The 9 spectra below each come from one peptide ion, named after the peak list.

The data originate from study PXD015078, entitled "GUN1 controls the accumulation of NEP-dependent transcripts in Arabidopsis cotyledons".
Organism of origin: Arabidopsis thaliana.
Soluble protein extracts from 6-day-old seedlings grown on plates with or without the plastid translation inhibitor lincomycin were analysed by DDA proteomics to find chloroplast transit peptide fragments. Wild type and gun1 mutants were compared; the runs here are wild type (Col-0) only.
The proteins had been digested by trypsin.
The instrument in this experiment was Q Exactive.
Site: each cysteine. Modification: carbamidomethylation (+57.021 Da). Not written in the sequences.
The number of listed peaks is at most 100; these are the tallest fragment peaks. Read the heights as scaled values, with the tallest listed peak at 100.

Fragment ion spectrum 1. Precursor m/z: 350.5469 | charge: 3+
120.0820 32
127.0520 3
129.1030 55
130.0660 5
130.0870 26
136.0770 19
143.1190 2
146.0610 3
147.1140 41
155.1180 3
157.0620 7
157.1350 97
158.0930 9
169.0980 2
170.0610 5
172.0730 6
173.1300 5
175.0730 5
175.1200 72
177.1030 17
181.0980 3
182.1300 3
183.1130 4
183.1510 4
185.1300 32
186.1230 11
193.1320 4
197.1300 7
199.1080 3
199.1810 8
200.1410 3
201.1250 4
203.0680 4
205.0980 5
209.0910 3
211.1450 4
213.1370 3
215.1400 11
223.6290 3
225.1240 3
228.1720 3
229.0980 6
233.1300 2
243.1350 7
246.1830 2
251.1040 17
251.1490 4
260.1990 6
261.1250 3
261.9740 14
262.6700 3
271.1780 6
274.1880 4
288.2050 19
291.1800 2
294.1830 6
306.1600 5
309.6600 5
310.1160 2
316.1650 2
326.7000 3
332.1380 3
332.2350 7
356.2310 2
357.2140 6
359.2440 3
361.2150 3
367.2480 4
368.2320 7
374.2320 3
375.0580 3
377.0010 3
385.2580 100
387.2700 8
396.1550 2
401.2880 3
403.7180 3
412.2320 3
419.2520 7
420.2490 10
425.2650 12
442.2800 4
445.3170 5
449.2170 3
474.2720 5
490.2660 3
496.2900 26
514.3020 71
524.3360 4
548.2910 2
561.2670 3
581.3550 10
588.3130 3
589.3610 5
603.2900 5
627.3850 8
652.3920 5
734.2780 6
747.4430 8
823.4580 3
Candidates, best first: {"LLGNAGHIVR": 0.90}
Modified residues: none; Chemical formula: C46H80N16O12; Precursor mass error: +4.5 ppm; Matched intensity: 13%; Residues whose order the peaks leave open: G3-N4
Fragment assignments: y1 (175.1200) | y5 (581.3550) | y1-NH3 (158.0930) | a2 (199.1810) | y3 (387.2700) | y6 (652.3920) | y4 (524.3360) | y2 (274.1880) | y8 (823.4580) | y8++ (412.2320) | y8-NH3++ (403.7180) | y4++ (262.6700) | y6++ (326.7000) | y5++ (291.1800)

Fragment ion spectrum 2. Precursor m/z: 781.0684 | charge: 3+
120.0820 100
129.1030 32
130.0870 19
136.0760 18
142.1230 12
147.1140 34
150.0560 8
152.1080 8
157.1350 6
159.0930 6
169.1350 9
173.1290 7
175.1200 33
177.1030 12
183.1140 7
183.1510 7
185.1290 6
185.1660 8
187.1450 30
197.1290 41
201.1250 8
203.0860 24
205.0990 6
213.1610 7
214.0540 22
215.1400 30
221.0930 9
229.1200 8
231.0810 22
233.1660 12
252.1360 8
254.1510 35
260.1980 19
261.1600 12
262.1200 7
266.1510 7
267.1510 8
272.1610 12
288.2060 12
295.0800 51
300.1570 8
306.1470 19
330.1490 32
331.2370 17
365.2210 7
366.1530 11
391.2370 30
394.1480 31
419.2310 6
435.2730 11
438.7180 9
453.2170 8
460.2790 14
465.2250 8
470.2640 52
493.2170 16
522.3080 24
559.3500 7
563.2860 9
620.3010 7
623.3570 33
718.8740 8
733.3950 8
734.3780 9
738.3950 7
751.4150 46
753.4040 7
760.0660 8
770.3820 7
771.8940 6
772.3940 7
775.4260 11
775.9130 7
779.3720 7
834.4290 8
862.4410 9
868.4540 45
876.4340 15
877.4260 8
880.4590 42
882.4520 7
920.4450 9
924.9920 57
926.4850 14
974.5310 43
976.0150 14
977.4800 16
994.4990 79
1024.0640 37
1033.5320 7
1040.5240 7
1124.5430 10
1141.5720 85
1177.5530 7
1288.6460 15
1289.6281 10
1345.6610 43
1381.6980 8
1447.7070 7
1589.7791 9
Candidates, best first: {"M[Oxidation]M[Oxidation]VVLGELGGRDEYSLVEALK": 0.99}
Modified residues: oxidation on M1 and oxidation on M2; Chemical formula: C101H169N25O34S2; Precursor mass error: +5.5 ppm; Matched intensity: 30%; Residues whose order the peaks leave open: G6-E7, G9-L16
Fragment assignments: y17++ (924.9920) | b2 (295.0800) | y16++ (868.4540) | y18++ (974.5310) | y19++ (1024.0640) | y1 (147.1140) | y1-H2O (129.1030) | b3-CH4SO (330.1490) | b3 (394.1480) | b2-CH4SO (231.0810) | y2 (260.1980) | y1-NH3 (130.0870) | immonium Y (136.0760) | y3 (331.2370) | b4 (493.2170) | y4 (460.2790) | y14++ (775.4260) | a3 (366.1530) | a4 (465.2250) | y13++ (718.8740) | internal-LGE (300.1570) | y5 (559.3500)

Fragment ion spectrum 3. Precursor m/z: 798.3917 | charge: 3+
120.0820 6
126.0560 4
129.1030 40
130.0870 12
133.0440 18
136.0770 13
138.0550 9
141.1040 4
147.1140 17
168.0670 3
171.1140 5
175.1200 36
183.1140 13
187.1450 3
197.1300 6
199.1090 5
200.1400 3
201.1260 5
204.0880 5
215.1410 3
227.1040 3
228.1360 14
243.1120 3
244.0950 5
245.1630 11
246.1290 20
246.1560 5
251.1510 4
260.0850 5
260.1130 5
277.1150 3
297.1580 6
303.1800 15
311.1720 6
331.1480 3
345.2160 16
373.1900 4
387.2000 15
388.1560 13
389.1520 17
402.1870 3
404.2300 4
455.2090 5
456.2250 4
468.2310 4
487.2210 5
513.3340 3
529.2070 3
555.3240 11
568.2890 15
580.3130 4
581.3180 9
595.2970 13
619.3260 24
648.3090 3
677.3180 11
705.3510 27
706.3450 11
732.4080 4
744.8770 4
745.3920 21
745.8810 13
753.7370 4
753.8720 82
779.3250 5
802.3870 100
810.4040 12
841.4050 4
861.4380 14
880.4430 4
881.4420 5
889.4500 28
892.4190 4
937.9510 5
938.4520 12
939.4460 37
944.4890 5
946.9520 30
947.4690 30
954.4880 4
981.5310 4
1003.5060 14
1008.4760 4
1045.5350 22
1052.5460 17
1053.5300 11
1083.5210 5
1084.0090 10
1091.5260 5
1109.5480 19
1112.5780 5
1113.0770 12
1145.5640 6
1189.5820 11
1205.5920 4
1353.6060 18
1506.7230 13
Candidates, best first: {"GAVCLDGTLPGYHLHPGSGSGANR": 0.99}
Modified residues: only the fixed ones; Chemical formula: C101H157N33O33S; Precursor mass error: +8.0 ppm; Matched intensity: 50%; Residues whose order the peaks leave open: G1-V3, G7-T8, G11-Y12, P16-G17, S18-N23
Fragment assignments: y9 (802.3870) | y15++ (753.8720) | y10 (939.4460) | y1 (175.1200) | y19++ (946.9520) | y18++ (889.4500) | y14++ (705.3510) | immonium C(cam) (133.0440) | internal-CLD (389.1520) | y11 (1052.5460) | internal-PGYHL (568.2890) | b3 (228.1360) | y20++ (1003.5060) | y15 (1506.7230) | y12++ (595.2970) | immonium Y (136.0770) | y19-NH3++ (938.4520) | y16++ (810.4040) | y12 (1189.5820) | internal-TL-H2O (197.1300) | y21++ (1083.5210) | y19-H2O++ (937.9510) | internal-PGYH (455.2090) | y5-NH3 (487.2210) | internal-AV (171.1140) | internal-HL (251.1510) | y15-H2O++ (744.8770) | y18-H2O++ (880.4430) | b21-H2O++ (1008.4760) | internal-VCL (373.1900) | internal-GAN (243.1120) | y7 (648.3090) | internal-TL (215.1410) | internal-AVC (331.1480) | internal-TL-CO (187.1450) | a3 (200.1400)

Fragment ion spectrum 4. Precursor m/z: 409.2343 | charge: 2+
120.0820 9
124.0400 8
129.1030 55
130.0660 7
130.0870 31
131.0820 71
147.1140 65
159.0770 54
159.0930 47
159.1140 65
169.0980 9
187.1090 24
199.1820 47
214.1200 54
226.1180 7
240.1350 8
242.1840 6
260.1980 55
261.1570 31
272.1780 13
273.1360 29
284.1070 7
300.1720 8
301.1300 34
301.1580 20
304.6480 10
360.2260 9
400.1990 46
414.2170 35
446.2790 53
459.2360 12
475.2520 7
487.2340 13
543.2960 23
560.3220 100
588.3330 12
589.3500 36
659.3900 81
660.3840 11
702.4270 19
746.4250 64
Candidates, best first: {"ASVNWLK": 0.99}
Modified residues: none; Chemical formula: C38H60N10O10; Precursor mass error: +5.7 ppm; Matched intensity: 80%; Residues whose order the peaks leave open: none
Fragment assignments: y4 (560.3220) | y5 (659.3900) | a2 (131.0820) | y1 (147.1140) | internal-SV-CO (159.1140) | y6 (746.4250) | y1-H2O (129.1030) | y2 (260.1980) | b2 (159.0770) | internal-VN (214.1200) | y3 (446.2790) | immonium W (159.0930) | internal-VNW (400.1990) | internal-NWL (414.2170) | internal-NW (301.1300) | y1-NH3 (130.0870) | internal-NW-CO (273.1360) | internal-SV (187.1090) | y4-NH3 (543.2960) | internal-WL-CO (272.1780) | internal-SVNW (487.2340) | internal-SV-H2O (169.0980) | b3-H2O (240.1350) | internal-WL (300.1720)

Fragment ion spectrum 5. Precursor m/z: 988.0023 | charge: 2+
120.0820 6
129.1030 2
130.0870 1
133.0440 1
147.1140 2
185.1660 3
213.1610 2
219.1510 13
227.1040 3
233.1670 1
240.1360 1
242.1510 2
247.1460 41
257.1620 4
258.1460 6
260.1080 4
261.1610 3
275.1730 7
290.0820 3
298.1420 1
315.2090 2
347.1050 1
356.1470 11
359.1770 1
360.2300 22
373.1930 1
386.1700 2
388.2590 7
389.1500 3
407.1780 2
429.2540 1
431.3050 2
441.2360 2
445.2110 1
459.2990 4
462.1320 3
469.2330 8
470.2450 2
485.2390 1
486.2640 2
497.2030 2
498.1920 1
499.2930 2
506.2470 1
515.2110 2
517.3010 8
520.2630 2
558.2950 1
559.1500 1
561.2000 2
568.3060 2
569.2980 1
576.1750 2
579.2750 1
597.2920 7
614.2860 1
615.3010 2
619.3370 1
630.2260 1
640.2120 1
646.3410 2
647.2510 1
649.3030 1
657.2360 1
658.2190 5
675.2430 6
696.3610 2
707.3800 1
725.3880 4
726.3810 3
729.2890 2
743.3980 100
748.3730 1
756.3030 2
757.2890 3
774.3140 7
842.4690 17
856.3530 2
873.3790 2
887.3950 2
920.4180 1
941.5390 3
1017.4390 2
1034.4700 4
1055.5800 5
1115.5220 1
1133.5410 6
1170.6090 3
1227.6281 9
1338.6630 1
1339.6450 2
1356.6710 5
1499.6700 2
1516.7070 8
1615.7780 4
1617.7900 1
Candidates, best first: {"VFIVCEGDNVVPEEIQK": 0.99}
Modified residues: only the fixed ones; Chemical formula: C87H139N21O29S; Precursor mass error: +6.7 ppm; Matched intensity: 83%; Residues whose order the peaks leave open: V1-F2
Fragment assignments: y6 (743.3980) | b2 (247.1460) | b3 (360.2300) | y7 (842.4690) | a2 (219.1510) | internal-PEE (356.1470) | y11 (1227.6281) | internal-PEEI (469.2330) | y4 (517.3010) | y13 (1516.7070) | internal-PEEIQ (597.2920) | y3 (388.2590) | y2 (275.1730) | immonium F (120.0820) | y2-NH3 (258.1460) | b10 (1133.5410) | y12 (1356.6710) | y9 (1055.5800) | y14 (1615.7780) | y6-H2O (725.3880) | internal-VC (260.1080) | b9 (1034.4700) | y2-H2O (257.1620) | b4 (459.2990) | y6-NH3 (726.3810) | internal-VCE (389.1500) | internal-CE (290.0820) | internal-CEGD (462.1320) | y8 (941.5390) | internal-FI (261.1610) | y10 (1170.6090) | internal-IV-CO (185.1660) | internal-PE (227.1040) | internal-IQ (242.1510) | y5 (646.3410) | a4 (431.3050) | y13-NH3 (1499.6700) | y1 (147.1140) | y1-H2O (129.1030) | b9-NH3 (1017.4390) | y4-H2O (499.2930) | internal-IV (213.1610) | y12-NH3 (1339.6450) | internal-GDNV (386.1700) | internal-FIVC (520.2630) | b8 (920.4180) | internal-IVC (373.1930) | immonium C(cam) (133.0440) | internal-FI-CO (233.1670) | b5 (619.3370) | b10-H2O (1115.5220) | y1-NH3 (130.0870) | internal-CEG (347.1050) | b6 (748.3730) | y12-H2O (1338.6630)

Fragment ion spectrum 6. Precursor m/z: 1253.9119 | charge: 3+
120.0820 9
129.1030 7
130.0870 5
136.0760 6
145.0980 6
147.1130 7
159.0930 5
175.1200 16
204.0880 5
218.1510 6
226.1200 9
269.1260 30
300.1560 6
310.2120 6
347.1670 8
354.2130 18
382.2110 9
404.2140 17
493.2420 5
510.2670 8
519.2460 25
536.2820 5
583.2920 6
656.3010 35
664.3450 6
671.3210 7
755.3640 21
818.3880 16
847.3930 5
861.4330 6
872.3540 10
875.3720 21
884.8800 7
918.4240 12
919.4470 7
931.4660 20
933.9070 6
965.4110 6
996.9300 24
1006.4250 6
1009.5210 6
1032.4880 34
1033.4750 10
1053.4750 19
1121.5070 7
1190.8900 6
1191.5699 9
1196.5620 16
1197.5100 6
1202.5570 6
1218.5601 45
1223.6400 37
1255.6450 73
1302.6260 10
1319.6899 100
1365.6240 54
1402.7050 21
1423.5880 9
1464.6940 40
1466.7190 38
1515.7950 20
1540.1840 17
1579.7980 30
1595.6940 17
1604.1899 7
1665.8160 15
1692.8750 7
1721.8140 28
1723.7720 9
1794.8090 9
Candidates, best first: {"ATPGNIQSCDLHEGDWGTVGSIVFWNYVHDGEAK": 0.90}
Modified residues: only the fixed ones; Chemical formula: C166H239N45O54S; Precursor mass error: +2.1 ppm; Matched intensity: 39%; Residues whose order the peaks leave open: A1-D15, W16-V19, G20-I22, G31-E32
Fragment assignments: y11 (1365.6240) | y10 (1218.5601) | y12 (1464.6940) | y6 (656.3010) | y9 (1032.4880) | internal-PGN (269.1260) | y15 (1721.8140) | y5 (519.2460) | y7 (755.3640) | y4 (404.2140) | b15 (1595.6940) | y8 (918.4240) | immonium F (120.0820) | internal-PGNI (382.2110) | internal-PGNIQ (510.2670) | y1 (147.1130) | y1-H2O (129.1030) | y2 (218.1510) | y15++ (861.4330) | immonium Y (136.0760) | a2 (145.0980) | b7-H2O (664.3450) | y1-NH3 (130.0870) | immonium W (159.0930) | b6-H2O (536.2820)

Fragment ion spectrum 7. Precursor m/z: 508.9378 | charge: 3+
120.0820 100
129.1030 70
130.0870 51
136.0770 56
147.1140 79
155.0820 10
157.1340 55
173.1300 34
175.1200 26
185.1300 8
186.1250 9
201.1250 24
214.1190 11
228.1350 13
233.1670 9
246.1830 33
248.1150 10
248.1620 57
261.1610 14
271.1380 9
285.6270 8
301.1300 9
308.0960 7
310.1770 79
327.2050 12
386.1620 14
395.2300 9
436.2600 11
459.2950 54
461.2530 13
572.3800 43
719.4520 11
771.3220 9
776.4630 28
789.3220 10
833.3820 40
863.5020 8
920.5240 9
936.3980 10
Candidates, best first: {"QHHTTGSGFINVVK": 0.99}
Modified residues: none; Chemical formula: C67H105N21O20; Precursor mass error: +4.6 ppm; Matched intensity: 59%; Residues whose order the peaks leave open: Q1-T5
Fragment assignments: immonium F (120.0820) | y1 (147.1140) | y1-H2O (129.1030) | y4 (459.2950) | y1-NH3 (130.0870) | y5 (572.3800) | y3++ (173.1300) | y2 (246.1830) | y7 (776.4630) | b3-NH3 (386.1620) | internal-FI (261.1610) | internal-IN (228.1350) | internal-INV (327.2050) | internal-NV (214.1190) | y6 (719.4520) | b9-NH3 (936.3980) | b2-H2O (248.1150) | b8-NH3 (789.3220) | internal-FI-CO (233.1670) | internal-NV-CO (186.1250) | y9 (920.5240) | y8 (863.5020)

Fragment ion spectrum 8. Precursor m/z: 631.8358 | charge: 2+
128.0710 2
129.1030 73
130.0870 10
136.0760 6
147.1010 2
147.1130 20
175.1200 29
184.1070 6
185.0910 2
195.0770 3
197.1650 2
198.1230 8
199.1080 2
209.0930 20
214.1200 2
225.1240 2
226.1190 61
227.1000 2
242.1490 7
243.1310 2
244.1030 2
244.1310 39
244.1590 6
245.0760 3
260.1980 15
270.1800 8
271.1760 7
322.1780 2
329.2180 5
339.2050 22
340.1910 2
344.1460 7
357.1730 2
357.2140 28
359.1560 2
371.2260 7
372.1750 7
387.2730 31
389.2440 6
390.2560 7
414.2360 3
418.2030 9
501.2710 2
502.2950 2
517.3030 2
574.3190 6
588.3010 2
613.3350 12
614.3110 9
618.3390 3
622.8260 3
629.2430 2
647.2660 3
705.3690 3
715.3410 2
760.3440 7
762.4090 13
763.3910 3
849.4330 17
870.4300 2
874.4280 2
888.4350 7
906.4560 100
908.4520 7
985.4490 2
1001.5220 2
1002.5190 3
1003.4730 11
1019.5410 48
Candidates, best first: {"DKIGSGSTQEIK": 0.99}
Modified residues: none; Chemical formula: C52H91N15O21; Precursor mass error: +4.5 ppm; Matched intensity: 68%; Residues whose order the peaks leave open: G6-S7
Fragment assignments: y9 (906.4560) | y1-H2O (129.1030) | b2-H2O (226.1190) | y10 (1019.5410) | b2 (244.1310) | b3 (357.2140) | b3-H2O (339.2050) | y1 (147.1130) | y8 (849.4330) | y2 (260.1980) | y7 (762.4090) | b10 (1003.4730) | y1-NH3 (130.0870) | y9-H2O (888.4350) | y3-H2O (371.2260) | y3 (389.2440) | y11++ (574.3190) | a3 (329.2180) | y10-NH3 (1002.5190) | prec-H2O++ (622.8260) | y5 (618.3390) | b4 (414.2360) | y10-H2O (1001.5220) | b10-H2O (985.4490) | b5 (501.2710) | internal-TQE (359.1560) | b9 (874.4280) | b3-NH3 (340.1910) | b2-NH3 (227.1000) | y4 (517.3030)

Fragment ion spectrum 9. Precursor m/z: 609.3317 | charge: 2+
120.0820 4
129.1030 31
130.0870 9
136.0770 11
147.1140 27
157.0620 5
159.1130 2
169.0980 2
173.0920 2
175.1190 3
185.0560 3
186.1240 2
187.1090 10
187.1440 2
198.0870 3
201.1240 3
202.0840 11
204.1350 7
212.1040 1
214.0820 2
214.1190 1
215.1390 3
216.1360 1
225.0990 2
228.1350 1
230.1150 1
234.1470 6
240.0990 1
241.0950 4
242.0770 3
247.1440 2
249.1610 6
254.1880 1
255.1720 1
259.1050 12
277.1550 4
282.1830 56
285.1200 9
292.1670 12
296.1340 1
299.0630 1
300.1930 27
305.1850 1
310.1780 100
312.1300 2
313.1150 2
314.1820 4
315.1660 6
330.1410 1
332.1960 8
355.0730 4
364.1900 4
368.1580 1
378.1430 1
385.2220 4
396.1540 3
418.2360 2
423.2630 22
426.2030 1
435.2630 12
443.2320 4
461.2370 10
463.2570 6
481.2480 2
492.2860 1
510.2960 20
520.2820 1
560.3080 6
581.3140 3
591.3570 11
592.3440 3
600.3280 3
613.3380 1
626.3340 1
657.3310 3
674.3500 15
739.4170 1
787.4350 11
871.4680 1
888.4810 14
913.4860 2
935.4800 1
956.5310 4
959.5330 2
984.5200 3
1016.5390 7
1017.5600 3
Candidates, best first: {"RIDGPSLSSASK": 0.90}
Modified residues: none; Chemical formula: C50H88N16O19; Precursor mass error: +6.3 ppm; Matched intensity: 17%; Residues whose order the peaks leave open: R1-D3, G4-S6
Fragment assignments: y1-H2O (129.1030) | y1 (147.1140) | y5-H2O (461.2370) | y1-NH3 (130.0870) | y2 (234.1470) | b3 (385.2220) | a10 (956.5310) | prec-H2O++ (600.3280) | b10 (984.5200) | b9 (913.4860) | y2-H2O (216.1360) | b7 (739.4170) | b6 (626.3340) | y3 (305.1850)